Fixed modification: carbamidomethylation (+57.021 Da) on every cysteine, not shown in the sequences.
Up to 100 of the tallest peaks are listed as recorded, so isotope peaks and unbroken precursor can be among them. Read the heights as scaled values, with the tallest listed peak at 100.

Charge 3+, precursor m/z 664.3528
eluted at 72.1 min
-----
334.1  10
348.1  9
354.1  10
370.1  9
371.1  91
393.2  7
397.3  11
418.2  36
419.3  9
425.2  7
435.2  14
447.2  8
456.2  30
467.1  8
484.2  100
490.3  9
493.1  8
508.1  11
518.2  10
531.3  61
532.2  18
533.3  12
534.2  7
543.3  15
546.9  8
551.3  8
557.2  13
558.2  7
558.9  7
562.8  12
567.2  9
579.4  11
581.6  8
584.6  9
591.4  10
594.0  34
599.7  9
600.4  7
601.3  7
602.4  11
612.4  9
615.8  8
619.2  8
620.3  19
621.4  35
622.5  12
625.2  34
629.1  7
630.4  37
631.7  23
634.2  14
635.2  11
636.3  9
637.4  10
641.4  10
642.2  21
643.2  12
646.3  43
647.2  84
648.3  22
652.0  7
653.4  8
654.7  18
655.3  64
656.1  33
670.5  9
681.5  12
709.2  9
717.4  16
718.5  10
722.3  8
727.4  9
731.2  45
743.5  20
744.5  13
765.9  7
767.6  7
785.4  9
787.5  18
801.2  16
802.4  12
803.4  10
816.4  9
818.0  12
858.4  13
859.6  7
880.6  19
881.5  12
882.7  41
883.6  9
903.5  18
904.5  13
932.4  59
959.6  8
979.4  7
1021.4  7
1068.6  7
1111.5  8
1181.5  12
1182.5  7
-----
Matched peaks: y4+ (418.2), y5+ (531.3), y6+ (630.4), y7+ (743.5), y8+ (858.4), y9+ (1021.4), y15++ (818.0), y16++ (882.7), y17++ (932.4), b5+ (557.2), b6+ (670.5), b7+ (727.4), b10++ (567.2), b11++ (625.2), b12++ (681.5), b13++ (731.2), b14++ (787.5), b6-NH3+ (653.4), y4+ isotope (419.3), y5+ isotope (532.2), y7+ isotope (744.5), y8+ isotope (859.6)
Candidate sequences:
#1 KVEAELGKDYDLVIGGER	firm
Mods: none
Theoretical neutral mass: 1990.0371 Da
Precursor mass error: -0.3 ppm
Matched intensity: 28%
Bonds covered: 12 of 17
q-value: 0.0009
Neutral mass: 1990.037 Da

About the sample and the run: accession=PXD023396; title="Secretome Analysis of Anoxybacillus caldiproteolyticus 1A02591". The sample derives from Thermaerobacillus caldiproteolyticus. Secreted proteases of a thermophilic deep-sea hydrothermal vent bacterium were surveyed to understand its role in organic nitrogen degradation. The strain was grown in casein medium and the culture supernatant proteome was analysed in a single run. Experimental condition: strain: 1A02591; material: culture supernatant (secretome); medium: casein medium (0.3% casein, 0.2% yeast extract, artificial seawater, pH 7.5); time: 12 h growth at 55°C; extract: TCA/acetone precipitated proteins, trypsin digest; genome: JAEILW000000000. Cleaved with trypsin. Measured on LTQ Orbitrap Elite (CID). Fragment m/z values are accurate only to about 0.5.